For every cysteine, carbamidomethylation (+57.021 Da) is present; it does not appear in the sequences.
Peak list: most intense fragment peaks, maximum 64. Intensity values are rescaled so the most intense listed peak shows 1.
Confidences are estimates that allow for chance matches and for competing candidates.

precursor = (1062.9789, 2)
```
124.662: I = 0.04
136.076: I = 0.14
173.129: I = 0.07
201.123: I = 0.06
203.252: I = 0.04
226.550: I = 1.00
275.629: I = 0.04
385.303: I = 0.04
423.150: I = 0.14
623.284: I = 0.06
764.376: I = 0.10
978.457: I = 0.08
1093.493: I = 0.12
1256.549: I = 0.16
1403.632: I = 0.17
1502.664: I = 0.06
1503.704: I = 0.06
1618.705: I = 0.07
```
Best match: SLYGSDVFYDVDSQTWSR (0.90)
Precursor mass error: -0.2 ppm
Explained intensity: 45%
Bond coverage: 7 of 17
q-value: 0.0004
Protein match: Protein kinase domain-containing protein (FOMPIDRAFT_86274, S8EUX0)
Protein positions: 450-467
Neutral mass: 2123.943 Da
Order taken from the database: S1-L2, Y3-D6, V11-D12, S13-R18
Annotation: y11 (1403.632); y10 (1256.549); YGSD internal (423.150); imm(Y) (136.076); y9 (1093.493); y6 (764.376); y8 (978.457); a2 (173.129); y12 (1502.664); b2 (201.123)

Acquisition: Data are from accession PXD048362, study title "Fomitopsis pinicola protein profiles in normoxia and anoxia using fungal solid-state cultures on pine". Origin (species): Fomitopsis pinicola. Shotgun proteomics compared the brown-rot fungus Fomitopsis pinicola grown in solid-state culture on pine wood under normoxia (air) and anoxia (nitrogen). The aim was to characterise the molecular changes, including wood-degrading enzymes, induced by each atmosphere. Protein cleavage by trypsin. What were the spectra measured on? Orbitrap Exploris 480.